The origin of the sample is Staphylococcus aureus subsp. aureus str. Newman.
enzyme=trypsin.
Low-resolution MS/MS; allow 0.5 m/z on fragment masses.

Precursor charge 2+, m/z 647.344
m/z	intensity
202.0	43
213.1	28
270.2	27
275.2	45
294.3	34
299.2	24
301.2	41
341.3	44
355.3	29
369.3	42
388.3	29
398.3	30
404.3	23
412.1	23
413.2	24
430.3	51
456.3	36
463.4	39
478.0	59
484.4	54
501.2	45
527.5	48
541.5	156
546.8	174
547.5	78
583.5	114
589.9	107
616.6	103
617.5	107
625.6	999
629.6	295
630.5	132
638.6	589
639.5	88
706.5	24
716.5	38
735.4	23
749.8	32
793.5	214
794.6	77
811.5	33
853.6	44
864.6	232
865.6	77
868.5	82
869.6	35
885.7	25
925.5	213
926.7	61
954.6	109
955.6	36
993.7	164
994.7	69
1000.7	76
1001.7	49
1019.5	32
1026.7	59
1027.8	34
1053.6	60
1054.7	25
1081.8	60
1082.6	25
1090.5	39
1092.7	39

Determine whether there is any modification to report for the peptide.
No, nothing to report.

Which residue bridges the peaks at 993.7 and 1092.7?
A gap of 99.0 fits valine (V), residue mass 99.1.

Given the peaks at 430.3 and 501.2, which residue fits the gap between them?
The residue matching the gap of 70.9 is alanine (A), residue mass 71.0.

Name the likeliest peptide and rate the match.
SNVEAFSNAVKK, probability 99%

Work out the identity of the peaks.
y2: 275.2
b3: 301.2
b4-NH3: 413.2
b4: 430.3
b5-NH3: 484.4
b5: 501.2
y5-H2O: 541.5
y10++: 546.8
prec-H2O++: 638.6
b7: 735.4
y7: 793.5
y7 isotope: 794.6
y8: 864.6
y8 isotope: 865.6
y9: 993.7
y9 isotope: 994.7
b10: 1019.5
y10: 1092.7

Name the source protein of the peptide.
Uncharacterized protein (NWMN_1018, A0A0H3K7I3), residues 149 to 160; number of other genes with the same peptide: 1.

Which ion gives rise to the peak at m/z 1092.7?
For m/z 1092.7, the assignment is y10: the last 10 residues (VEAFSNAVKK), charge 1+.

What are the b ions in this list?
b3, b4, b5, b7 and b10.

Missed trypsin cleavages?
1 altogether: after K11.